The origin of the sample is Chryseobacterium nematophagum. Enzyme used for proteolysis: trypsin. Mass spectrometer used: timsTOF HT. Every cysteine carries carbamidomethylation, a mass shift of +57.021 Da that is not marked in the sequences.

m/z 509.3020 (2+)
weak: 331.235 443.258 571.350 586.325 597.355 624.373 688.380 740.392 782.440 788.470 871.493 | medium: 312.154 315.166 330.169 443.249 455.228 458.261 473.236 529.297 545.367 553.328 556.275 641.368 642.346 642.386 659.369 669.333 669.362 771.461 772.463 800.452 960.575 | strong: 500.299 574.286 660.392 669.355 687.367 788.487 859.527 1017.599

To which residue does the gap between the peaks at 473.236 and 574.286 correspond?
The distance between the peaks is 101.050, which fits the residue mass of threonine (T), 101.048.

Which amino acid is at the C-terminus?
Lysine, symbol K.

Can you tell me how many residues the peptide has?
Residues: 10.

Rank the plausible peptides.
#1 GTAKDTLLAK	confident, 99%

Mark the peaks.
312.154 -> int(DTL-H2O), 315.166 -> int(AKD), 330.169 -> int(DTL), 331.235 -> y3, 443.249 -> int(DTLL), 455.228 -> b5-H2O, 458.261 -> int(KDTL), 473.236 -> b5, 500.299 -> p-H2O^2, 545.367 -> y5, 556.275 -> b6-H2O, 574.286 -> b6, 642.386 -> y6-H2O, 659.369 -> a7, 660.392 -> y6, 669.355 -> b7-H2O, 687.367 -> b7, 771.461 -> y7-NH3, 772.463 -> a8, 782.440 -> b8-H2O, 788.487 -> y7, 800.452 -> b8, 859.527 -> y8, 871.493 -> b9, 960.575 -> y9, 1017.599 -> p